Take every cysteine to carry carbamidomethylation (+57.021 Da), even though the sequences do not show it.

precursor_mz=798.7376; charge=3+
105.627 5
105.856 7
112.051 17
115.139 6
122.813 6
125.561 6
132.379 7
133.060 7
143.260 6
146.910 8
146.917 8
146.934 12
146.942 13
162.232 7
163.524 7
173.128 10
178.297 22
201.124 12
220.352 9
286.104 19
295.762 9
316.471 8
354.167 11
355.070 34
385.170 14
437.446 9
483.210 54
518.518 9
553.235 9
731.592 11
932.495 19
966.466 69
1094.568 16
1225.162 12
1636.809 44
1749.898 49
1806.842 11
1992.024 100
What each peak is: y_8 966.466, y_9 +K 1094.568, y_13 1636.809, y_14 +L 1749.898, y_16 +EI 1992.024, b_3-H2O 286.104, b_4-H2O 385.170, int TV-CO 173.128, int TV 201.124
Top hit: DSTVEILWENIKPAFENNFK (90%)
Mods: none
Molecular formula: C110H164N26O34
Monoisotopic mass: 2393.1903 Da
Error: +0.3 ppm
Share of listed intensity explained: 49%
Bond coverage: 5 of 19
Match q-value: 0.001
Protein's organism: Exaiptasia diaphana
Neutral mass: 2393.191 Da
Residues whose order the peaks leave open: D1-V4, E5-I6, W8-I11, P13-K20

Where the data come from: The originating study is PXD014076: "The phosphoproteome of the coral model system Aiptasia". The sample was prepared from Exaiptasia diaphana. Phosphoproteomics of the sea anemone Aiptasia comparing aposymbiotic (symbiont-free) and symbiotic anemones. Sample details: material: whole anemones; extract: TiO2 phosphopeptide enrichment after high pH fractionation. Digest: trypsin. Where isotope peaks gave a fragment's charge, it was converted to its singly charged m/z.